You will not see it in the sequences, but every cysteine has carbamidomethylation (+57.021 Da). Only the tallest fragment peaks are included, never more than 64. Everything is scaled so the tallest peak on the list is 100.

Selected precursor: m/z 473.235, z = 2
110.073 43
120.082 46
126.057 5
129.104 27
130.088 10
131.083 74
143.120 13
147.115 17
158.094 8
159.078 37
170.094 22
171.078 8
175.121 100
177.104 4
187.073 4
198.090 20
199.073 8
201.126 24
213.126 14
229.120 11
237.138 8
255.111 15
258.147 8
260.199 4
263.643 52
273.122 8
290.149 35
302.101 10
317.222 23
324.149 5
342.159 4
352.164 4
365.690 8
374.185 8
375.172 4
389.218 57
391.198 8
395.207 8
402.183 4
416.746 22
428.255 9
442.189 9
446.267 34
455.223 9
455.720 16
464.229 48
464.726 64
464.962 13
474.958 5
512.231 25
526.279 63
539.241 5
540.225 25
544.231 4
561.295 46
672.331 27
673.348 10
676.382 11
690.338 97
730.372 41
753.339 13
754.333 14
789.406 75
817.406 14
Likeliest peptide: QSGFHVDR
Est. probability: 99%
Modified residues: none | Monoisotopic mass: 944.4464 Da | Intensity explained: 48% | Backbone bonds with an ion: 7 of 7 | Source protein: Isoleucine--tRNA ligase, cytoplasmic (IARS1, P41252) | Protein positions: 74-81 | Species: Homo sapiens | Precursor neutral mass: 944.455 Da
Peak annotations: {"110.073": "imm(H)", "120.082": "imm(F)", "158.094": "y1-NH3", "175.121": "y1", "198.090": "b2-H2O", "199.073": "b2-NH3", "237.138": "HV internal", "255.111": "b3-H2O", "263.643": "y4++", "273.122": "b3", "290.149": "y2", "342.159": "GFH internal", "352.164": "HVD internal", "365.690": "y6++", "389.218": "y3", "402.183": "b4-H2O", "464.229": "precursor-H2O++", "464.726": "precursor-NH3++", "526.279": "y4", "539.241": "b5-H2O", "540.225": "b5-NH3", "673.348": "y5", "730.372": "y6", "753.339": "b7-H2O", "817.406": "y7"}

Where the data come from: The material is from Homo sapiens. Fragmentation was done with HCD.